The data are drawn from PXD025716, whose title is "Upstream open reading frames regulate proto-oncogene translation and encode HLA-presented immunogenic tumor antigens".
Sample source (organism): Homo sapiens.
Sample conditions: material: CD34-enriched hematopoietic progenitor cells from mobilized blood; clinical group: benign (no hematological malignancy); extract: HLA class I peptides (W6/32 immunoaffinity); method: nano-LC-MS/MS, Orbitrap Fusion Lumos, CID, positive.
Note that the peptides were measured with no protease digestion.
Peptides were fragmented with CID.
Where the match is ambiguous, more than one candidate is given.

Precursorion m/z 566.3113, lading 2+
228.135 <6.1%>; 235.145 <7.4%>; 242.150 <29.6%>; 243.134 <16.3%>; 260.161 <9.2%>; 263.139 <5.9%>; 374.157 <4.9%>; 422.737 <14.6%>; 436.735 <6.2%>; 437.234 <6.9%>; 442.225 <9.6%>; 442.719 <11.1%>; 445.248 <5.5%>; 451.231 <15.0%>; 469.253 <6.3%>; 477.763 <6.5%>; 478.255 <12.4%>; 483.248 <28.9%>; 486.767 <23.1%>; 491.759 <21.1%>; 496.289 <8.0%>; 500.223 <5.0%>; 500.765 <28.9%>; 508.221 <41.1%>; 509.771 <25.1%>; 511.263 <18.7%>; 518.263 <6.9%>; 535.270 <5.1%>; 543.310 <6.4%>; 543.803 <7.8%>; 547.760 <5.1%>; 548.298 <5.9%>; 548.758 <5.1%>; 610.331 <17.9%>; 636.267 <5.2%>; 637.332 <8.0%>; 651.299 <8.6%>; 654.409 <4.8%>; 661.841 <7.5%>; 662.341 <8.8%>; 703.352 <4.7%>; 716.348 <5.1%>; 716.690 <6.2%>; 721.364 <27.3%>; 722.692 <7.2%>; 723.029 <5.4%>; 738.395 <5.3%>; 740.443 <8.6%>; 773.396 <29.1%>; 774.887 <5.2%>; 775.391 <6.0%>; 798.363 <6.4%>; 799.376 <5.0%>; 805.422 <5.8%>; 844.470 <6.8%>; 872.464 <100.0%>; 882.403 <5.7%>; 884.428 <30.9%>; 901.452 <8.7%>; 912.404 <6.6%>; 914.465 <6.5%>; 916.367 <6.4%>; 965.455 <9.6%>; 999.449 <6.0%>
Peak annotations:
* 260.161 = y2
* 511.263 = b4
* 610.331 = b5
* 773.396 = b6
* 872.464 = b7
* 436.735 = b7++
* 500.765 = b8++
* 242.150 = y2-H2O
* 243.134 = y2-NH3
* 491.759 = b8-H2O++
* 844.470 = a7
* 437.234 = b7++ isotope
Candidates, best first:
#1 (-17.03)-QRKDVYVQL (confident)
Modified residues: cyclisation to pyroglutamate on the N-terminus | Chemical formula: C51H82N14O15 | Precursor mass error: -0.3 ppm | Bond coverage: 5 of 8 | Organism: Homo sapiens | Stretches of unproven order: Q1-D4